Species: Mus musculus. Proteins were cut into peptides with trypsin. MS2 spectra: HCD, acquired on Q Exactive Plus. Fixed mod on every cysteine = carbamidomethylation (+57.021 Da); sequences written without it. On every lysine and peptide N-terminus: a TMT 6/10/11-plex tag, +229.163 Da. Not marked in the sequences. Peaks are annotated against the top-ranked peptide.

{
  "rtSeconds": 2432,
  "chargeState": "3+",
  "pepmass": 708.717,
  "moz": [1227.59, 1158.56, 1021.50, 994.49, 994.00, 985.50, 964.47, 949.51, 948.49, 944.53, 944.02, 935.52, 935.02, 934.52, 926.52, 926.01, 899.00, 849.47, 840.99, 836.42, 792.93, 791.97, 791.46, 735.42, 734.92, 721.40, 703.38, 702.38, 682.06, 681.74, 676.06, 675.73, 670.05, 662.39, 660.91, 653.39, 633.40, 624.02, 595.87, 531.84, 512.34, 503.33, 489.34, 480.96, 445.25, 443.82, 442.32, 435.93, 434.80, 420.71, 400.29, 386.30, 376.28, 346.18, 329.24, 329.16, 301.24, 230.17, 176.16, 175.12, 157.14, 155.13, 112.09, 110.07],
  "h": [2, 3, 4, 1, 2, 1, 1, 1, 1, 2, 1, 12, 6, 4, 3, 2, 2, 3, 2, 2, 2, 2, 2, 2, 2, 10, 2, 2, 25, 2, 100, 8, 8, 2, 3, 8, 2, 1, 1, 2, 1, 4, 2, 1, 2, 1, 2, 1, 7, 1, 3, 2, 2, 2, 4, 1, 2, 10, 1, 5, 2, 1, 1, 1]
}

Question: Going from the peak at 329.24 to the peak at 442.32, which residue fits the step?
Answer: The spacing of 113.08 matches leucine or isoleucine (L/I), whose residue mass is 113.08.

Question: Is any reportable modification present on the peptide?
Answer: Yes, it bears phosphorylation on S4.

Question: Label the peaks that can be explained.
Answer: 301.24 = a(1), 329.24 = b(1), 346.18 = y(3), 400.29 = b(3)^2+, 434.80 = b(4)-H3PO4^2+, 442.32 = b(2), 445.25 = y(4), 503.33 = b(5)-H3PO4^2+, 531.84 = b(6)-H3PO4^2+, 595.87 = b(7)-H3PO4^2+, 653.39 = b(8)-H3PO4^2+, 676.06 = parent-H3PO4^3+, 702.38 = b(8)^2+, 721.40 = y(6), 734.92 = b(9)-H3PO4^2+, 735.42 = b(9)-H3PO4^2+ M+1, 791.46 = b(10)-H3PO4^2+, 791.97 = b(10)-H3PO4^2+ M+1, 792.93 = y(12)-H3PO4^2+, 836.42 = y(7), 840.99 = b(11)-H3PO4^2+, 849.47 = y(13)-H3PO4^2+, 926.52 = b(13)-H3PO4^2+, 964.47 = y(8), 1021.50 = y(9), 1158.56 = y(10), 1227.59 = y(11)-H3PO4

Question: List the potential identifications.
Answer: VLKS[Phospho]HGQDYLVGNR [firm]

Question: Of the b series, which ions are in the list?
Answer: b1, b2, b3 and b8.

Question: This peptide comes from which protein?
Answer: Glutathione S-transferase A1 (Gsta1, P13745), residues 139 to 152 (shared; other genes: 3).

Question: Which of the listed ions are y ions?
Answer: y3, y4, y6, y7, y8, y9 and y10.